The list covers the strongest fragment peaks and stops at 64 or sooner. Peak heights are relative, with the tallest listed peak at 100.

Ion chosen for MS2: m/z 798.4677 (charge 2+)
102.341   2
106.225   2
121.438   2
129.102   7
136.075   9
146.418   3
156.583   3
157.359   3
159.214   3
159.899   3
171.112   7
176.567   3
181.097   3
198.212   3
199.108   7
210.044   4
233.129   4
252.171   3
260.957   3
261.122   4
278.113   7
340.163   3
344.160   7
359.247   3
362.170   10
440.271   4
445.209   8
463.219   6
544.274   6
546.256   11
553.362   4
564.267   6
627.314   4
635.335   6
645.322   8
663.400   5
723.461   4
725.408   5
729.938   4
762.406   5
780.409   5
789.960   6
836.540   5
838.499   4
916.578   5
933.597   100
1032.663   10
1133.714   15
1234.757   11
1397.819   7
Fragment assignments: 440.271 y3+, 553.362 y4+, 723.461 y6+, 836.540 y7+, 933.597 y8+, 1032.663 y9+, 1133.714 y10+, 1234.757 y11+, 1397.819 y12+, 199.108 b2+, 362.170 b3+, 463.219 b4+, 564.267 b5+, 916.578 y8-NH3+, 181.097 b2-H2O+, 344.160 b3-H2O+, 445.209 b4-H2O+, 546.256 b5-H2O+, 645.322 b6-H2O+, 171.112 a2+, 789.960 precursor-NH3++, 233.129 internal PY-CO, 261.122 internal PY, 136.075 immonium Y
Suggested sequence: TPYTTVPLGIIHKR
Match confidence: high
Modified residues: none | Chemical formula: C74H122N20O19 | Precursor mass error: +0.8 ppm | Intensity explained: 73%

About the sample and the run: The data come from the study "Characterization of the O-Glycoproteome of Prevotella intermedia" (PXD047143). Taxonomy: Prevotella intermedia ATCC 25611 = DSM 20706. Conditions of this sample: strain: ATCC 25611. Digestion was done with trypsin. Spectra from Orbitrap Fusion Lumos.